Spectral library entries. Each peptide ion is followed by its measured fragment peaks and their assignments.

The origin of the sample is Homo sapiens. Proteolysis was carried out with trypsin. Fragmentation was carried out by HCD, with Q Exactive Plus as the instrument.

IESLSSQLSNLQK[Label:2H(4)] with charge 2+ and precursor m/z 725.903
151.138=4% <y1>, 164.113=9%, 173.091=7%, 173.129=11%, 181.119=5%,
181.139=100%, 182.136=6%, 185.128=3%, 187.144=15%, 201.088=4%,
201.123=10%, 215.139=20% <a2>, 217.082=3%, 229.119=9%, 233.057=4%,
237.122=3%, 243.134=19% <b2>, 261.127=3%, 266.150=7%, 279.139=11%,
284.159=5%, 296.164=3%, 312.155=12% <b3-H2O>, 316.112=4%, 317.117=5%,
319.131=3%, 330.165=12% <b3>, 350.176=7%, 358.163=5%, 359.165=8%,
367.204=20%, 430.202=5%, 478.237=3%, 479.226=5%, 480.215=4%,
496.246=63%, 497.249=77%, 545.226=7%, 593.357=8% <y5>, 595.245=4%,
612.264=3%, 646.331=3%, 682.336=4%, 691.314=5%, 706.433=6% <y6>,
707.340=16%, 708.331=24%, 772.396=5%, 789.419=20%, 866.401=9%,
888.481=8%, 895.457=3%, 921.529=8% <y8>, 965.467=10%, 1008.569=14% <y9>,
1009.558=8%, 1020.605=3%, 1064.536=3%, 1121.642=3% <y10>, 1151.563=3%,
1208.687=12% <y11>, 1209.674=6%, 1248.610=3%, 1337.718=3% <y12>
Estimated confidence: very strong

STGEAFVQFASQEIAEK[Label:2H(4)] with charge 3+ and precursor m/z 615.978
151.138=41% <y1>, 155.082=25%, 155.128=13%, 159.077=14%, 159.092=15%,
161.092=42% <a2>, 171.076=19% <b2-H2O>, 173.130=20%, 185.128=19%, 187.072=29%,
187.145=44%, 189.087=47% <b2>, 191.117=21%, 201.069=29%, 213.087=14%,
215.139=27%, 216.098=30%, 219.113=27%, 219.149=14%, 226.083=24%,
228.136=17%, 233.095=13%, 237.124=91%, 243.109=41%, 258.109=47% <internal GEA>,
260.197=14%, 265.120=24%, 284.124=14%, 345.140=22% <internal SQE>, 351.218=36% <y3>,
356.194=27%, 357.196=42%, 379.197=21%, 383.184=16%, 416.174=16%,
428.174=15% <b5-H2O>, 446.184=14% <b5>, 464.303=18% <y4>, 470.283=15%, 509.104=28%,
552.260=35%, 557.236=18%, 565.265=13% <a6>, 568.795=16% <y10-H2O²⁺>, 575.248=29% <b6-H2O>,
593.246=21% <b6>, 593.353=19% <y5>, 599.358=15%, 658.344=15%, 660.304=22%,
664.332=16%, 704.379=16% <y6-NH3>, 708.348=59%, 721.394=13% <y6>, 743.409=14%,
773.389=18%, 784.389=13%, 808.433=100% <y7>, 821.427=27%, 879.474=63% <y8>,
1026.548=50% <y9>, 1032.590=13%, 1078.545=14%, 1154.626=16%
Estimated confidence: very strong

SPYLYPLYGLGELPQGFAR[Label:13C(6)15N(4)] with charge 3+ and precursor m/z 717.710
170.045=3%, 171.113=4% <internal GL>, 181.139=2%, 183.150=5% <internal PL-CO>, 185.092=3% <b2>,
185.127=7% <y1>, 187.071=9% <internal GE>, 211.144=5% <internal PL>, 215.139=2%, 221.093=2% <internal YG>,
226.119=7% <internal PQ>, 228.133=2% <internal GLG>, 233.128=3% <internal PY-CO>, 249.160=2%, 256.164=4% <y2>,
261.123=4% <internal PY>, 283.140=3% <internal PQG>, 300.156=5% <internal LGE>, 334.673=3% <y6-NH3²⁺>, 341.193=3%,
343.187=22% <y6²⁺>, 348.156=9% <b3>, 374.208=8% <internal PYL>, 399.730=3% <y7²⁺>, 402.215=2%,
430.209=3% <internal PQGF>, 431.229=3% <internal PLYG>, 433.247=3% <a4>, 460.255=12% <y4>, 461.242=12% <b4>,
509.274=2%, 520.244=2%, 527.767=2%, 528.265=2%, 537.272=3% <internal PYLY>,
544.312=3% <internal PLYGL>, 571.285=3% <y5-NH3>, 588.314=9% <y5>, 596.310=5% <a5>, 606.296=3% <b5-H2O>,
624.302=14% <b5>, 667.349=7%, 681.380=10%, 684.374=6%, 685.366=100% <y6>,
702.385=2%, 721.359=4% <b6>, 730.379=8%, 798.451=15% <y7>, 834.440=12% <b7>,
891.466=2%, 927.493=7% <y8>, 980.515=3%, 984.516=28% <y9>, 997.503=4% <b8>,
1036.518=3% <b9-H2O>, 1054.525=15% <b9>, 1097.604=2% <y10>, 1154.613=6% <y11>, 1155.638=4%,
1224.628=2% <b11>, 1317.683=2% <y12>, 1353.685=3% <b12>, 1354.672=3%
Estimated confidence: very strong

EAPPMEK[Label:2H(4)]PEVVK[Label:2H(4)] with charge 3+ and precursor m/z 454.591
145.097=10%, 151.138=35% <y1>, 153.103=13%, 155.082=54%, 157.061=10%,
173.092=40% <a2>, 173.129=12%, 175.072=10%, 177.103=9%, 183.077=20% <b2-H2O>,
187.144=21%, 197.128=13%, 201.106=19%, 203.066=10%, 215.139=17%,
229.100=8%, 244.164=22%, 250.206=12% <y2>, 280.130=9% <b3-H2O>, 288.190=11% <y5²⁺>,
292.171=10%, 326.170=9% <internal PEV>, 355.546=18% <y9³⁺>, 358.145=13% <internal PME>, 371.680=8%,
376.215=20%, 381.184=8%, 387.898=64% <y10³⁺>, 406.718=13%, 422.230=8%,
442.745=15%, 443.756=10%, 469.278=9%, 484.289=19% <y8²⁺>, 492.281=8%,
532.313=15%, 532.818=100% <y9²⁺>, 558.309=8%, 560.258=8%, 575.372=32% <y5>,
578.270=13%, 581.344=38% <y10²⁺>, 587.321=12% <internal PPMEK[Label:2H(4)]>, 629.283=8%, 645.287=10%,
647.292=31%, 658.351=8%, 662.286=9%, 663.283=12%, 664.305=12%,
665.303=70%, 705.374=13%, 707.492=10% <y6>, 715.373=12%, 732.388=16%,
750.393=11%, 760.378=17%, 778.385=35%, 812.422=12%, 815.422=9%,
836.527=19% <y7>, 914.506=8%, 967.576=19% <y8>, 1064.627=13% <y9>
Estimated confidence: very strong

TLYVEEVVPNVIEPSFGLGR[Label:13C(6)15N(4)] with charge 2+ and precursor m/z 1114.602
187.144=5% <a2>, 201.124=1% <internal VE-CO>, 212.103=2% <internal PN>, 215.139=9% <b2>, 229.118=2% <internal VE>,
231.098=2% <internal EE-CO>, 235.144=3% <internal YV-CO>, 242.149=2% <y2>, 259.093=3% <internal EE>, 263.140=3% <internal YV>,
311.172=2% <internal VPN>, 340.148=1%, 358.161=8% <internal VEE>, 360.192=1% <b3-H2O>, 378.203=14% <b3>,
392.182=3% <internal YVE>, 412.261=2%, 449.279=2% <a4>, 455.272=2%, 457.232=4% <internal VEEV>,
459.270=2%, 477.272=5% <b4>, 521.223=5% <internal YVEE>, 553.304=2%, 554.282=3%,
572.293=2%, 588.303=4% <b5-H2O>, 592.295=1%, 606.313=5% <b5>, 620.293=3%,
634.312=2%, 636.285=2%, 649.367=4%, 653.353=3%, 671.361=2%,
703.334=1%, 705.384=2%, 707.365=2% <a6>, 717.346=8% <b6-H2O>, 725.384=2%,
735.357=11% <b6>, 743.408=21% <y7>, 789.406=2%, 806.426=2% <a7>, 816.415=7% <b7-H2O>,
834.425=8% <b7>, 872.452=7% <y8>, 933.497=1% <b8>, 985.534=6% <y9>, 1084.602=1% <y10>,
1198.653=3% <y11>, 1277.681=3% <y12-H2O>, 1292.728=2%, 1293.726=4%, 1294.724=6%,
1295.700=100% <y12>, 1393.840=1%, 1394.771=23% <y13>, 1493.837=8% <y14>, 1622.887=5% <y15>,
1751.940=6%, 1752.922=6%, 1753.898=2%, 1850.977=2% <y17>
Estimated confidence: very strong